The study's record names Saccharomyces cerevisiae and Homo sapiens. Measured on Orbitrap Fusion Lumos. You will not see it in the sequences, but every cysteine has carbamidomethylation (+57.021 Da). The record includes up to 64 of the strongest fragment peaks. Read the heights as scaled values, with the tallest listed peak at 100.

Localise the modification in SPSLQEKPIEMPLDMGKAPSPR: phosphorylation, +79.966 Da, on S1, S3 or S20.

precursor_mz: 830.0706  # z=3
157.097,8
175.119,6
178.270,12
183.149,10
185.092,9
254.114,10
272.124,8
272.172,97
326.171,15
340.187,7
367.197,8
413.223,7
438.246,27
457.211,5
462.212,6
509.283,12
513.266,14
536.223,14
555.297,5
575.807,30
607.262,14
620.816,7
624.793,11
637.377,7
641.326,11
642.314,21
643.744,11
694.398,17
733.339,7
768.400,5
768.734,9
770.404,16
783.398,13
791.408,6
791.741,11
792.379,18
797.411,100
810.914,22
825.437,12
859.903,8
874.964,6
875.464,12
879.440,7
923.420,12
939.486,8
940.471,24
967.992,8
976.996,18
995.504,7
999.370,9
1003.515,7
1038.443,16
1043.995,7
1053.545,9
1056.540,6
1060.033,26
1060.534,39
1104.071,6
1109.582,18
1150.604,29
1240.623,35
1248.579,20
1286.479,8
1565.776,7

The modified site is S20, giving SPSLQEKPIEMPLDMGKAPS[+79.9663]PR. Evidence: b6 at 642.314, b11 at 1240.623 and y11 at 1248.579. Fits S20. Does not fit S3. When tested against b6 at 642.314, b11 at 1240.623 and y11 at 1248.579, the placement at S20 holds and the placement at S1 does not.

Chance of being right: 0.99
Peak identities: 175.12 -> y1, 272.17 -> y2, 536.22 -> y4, 607.26 -> y5, 792.38 -> y7, 923.42 -> y8, 462.21 -> y8 2+, 1038.44 -> y9, 1248.58 -> y11, 624.79 -> y11 2+, 859.90 -> y15 2+, 185.09 -> b2, 272.12 -> b3, 513.27 -> b5, 642.31 -> b6, 770.40 -> b7, 1109.58 -> b10, 555.30 -> b10 2+, 1240.62 -> b11, 620.82 -> b11 2+, 1565.78 -> b14, 783.40 -> b14 2+, 977.00 -> b18 2+, 438.25 -> y4-H3PO4, 509.28 -> y5-H3PO4, 637.38 -> y6-H3PO4, 694.40 -> y7-H3PO4, 825.44 -> y8-H3PO4, 413.22 -> y8-H3PO4 2+, 940.47 -> y9-H3PO4, 1053.55 -> y10-H3PO4, 1150.60 -> y11-H3PO4, 575.81 -> y11-H3PO4 2+, 641.33 -> y12-H3PO4 2+, 810.91 -> y15-H3PO4 2+, 874.96 -> y16-H3PO4 2+, 939.49 -> y17-H3PO4 2+, 1003.52 -> y18-H3PO4 2+, 1044.00 -> y18-NH3 2+, 254.11 -> b3-H2O, 367.20 -> b4-H2O, 967.99 -> b18-H2O 2+, 1060.03 -> b20-H3PO4 2+, 157.10 -> a2, 797.41 -> prec-H3PO4 3+, 326.17 -> internal PLD, 340.19 -> internal PIE, 457.21 -> internal MPLD, 875.46 -> y16-H3PO4 2+ 13C, 1060.53 -> b20-H3PO4 2+ 13C